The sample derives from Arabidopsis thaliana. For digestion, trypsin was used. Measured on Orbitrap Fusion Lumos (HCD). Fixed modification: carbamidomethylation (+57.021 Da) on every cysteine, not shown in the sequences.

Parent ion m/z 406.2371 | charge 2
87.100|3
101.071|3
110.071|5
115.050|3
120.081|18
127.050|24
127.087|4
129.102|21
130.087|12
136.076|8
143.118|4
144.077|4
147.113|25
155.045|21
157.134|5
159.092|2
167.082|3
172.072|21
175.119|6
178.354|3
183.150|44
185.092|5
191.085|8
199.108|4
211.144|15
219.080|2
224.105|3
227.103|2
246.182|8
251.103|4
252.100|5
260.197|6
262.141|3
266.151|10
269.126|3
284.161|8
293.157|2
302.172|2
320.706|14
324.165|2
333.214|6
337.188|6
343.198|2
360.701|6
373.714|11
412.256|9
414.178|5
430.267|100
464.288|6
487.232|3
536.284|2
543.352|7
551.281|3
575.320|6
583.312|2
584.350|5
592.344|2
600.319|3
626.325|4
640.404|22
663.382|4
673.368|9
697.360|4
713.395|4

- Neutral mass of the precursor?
  From (m/z − 1.00728) × 2 we get 810.460 Da.

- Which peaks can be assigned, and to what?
  y1 at 147.113, y2 at 246.182, y3 at 333.214, y4 at 430.267, y5 at 543.352, y6 at 640.404, y6²⁺ at 320.706, b2 at 172.072, b3 at 269.126, y1-H2O at 129.102, y1-NH3 at 130.087, y4-H2O at 412.256, b2-NH3 at 155.045, b3-NH3 at 252.100, a2 at 144.077, PS-H2O internal at 167.082, PI-CO internal at 183.150, PS internal at 185.092, PI internal at 211.144, PSV-H2O internal at 266.151, PSV internal at 284.161

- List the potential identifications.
  1. GNPIPSVK - 0.99

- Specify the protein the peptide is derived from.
  Heat shock 70 kDa protein 14 (HSP70-14, Q9S7C0), residues 427 to 434; it is shared, with other genes numbering 7.

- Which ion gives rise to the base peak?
  For m/z 430.267, the assignment is y4: the last 4 residues (PSVK), charge 1+.